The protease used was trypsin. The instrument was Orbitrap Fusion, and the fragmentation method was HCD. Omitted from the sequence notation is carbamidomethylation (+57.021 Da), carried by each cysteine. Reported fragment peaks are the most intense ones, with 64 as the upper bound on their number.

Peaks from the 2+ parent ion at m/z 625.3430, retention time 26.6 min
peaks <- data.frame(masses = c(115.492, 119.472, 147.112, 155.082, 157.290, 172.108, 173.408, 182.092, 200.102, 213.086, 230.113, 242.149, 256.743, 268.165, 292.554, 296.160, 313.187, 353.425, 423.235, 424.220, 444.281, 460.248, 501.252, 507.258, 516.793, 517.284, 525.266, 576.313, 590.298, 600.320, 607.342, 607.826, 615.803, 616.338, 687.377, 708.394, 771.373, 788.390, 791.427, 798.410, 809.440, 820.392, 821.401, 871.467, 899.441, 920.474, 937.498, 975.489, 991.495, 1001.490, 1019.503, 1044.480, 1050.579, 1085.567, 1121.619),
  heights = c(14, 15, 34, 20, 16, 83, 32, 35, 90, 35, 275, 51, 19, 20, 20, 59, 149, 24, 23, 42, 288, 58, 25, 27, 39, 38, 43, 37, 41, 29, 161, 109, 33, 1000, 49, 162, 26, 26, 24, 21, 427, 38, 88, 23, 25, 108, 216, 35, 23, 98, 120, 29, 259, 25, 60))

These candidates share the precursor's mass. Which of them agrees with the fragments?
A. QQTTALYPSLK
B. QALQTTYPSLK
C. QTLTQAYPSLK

(B)
Matched b and y fragment ions: 4 for A, 10 for B and 5 for C.

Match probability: 99%
Assigned peaks:
y1	147.112
a2	172.108
b2-H2O	182.092
b2	200.102
int(QT)	230.113
int(LQ)	242.149
b3-NH3	296.160
b3	313.187
b4-H2O	423.235
b4-NH3	424.220
y4	444.281
y8-H2O++	460.248
y9-H2O++	516.793
y9-NH3++	517.284
b5-NH3	525.266
y5	607.342
prec-H2O++	616.338
y6	708.394
b7-H2O	788.390
y7-H2O	791.427
y7	809.440
y8-NH3	920.474
y8	937.498
y9	1050.579
b10-H2O	1085.567
y10	1121.619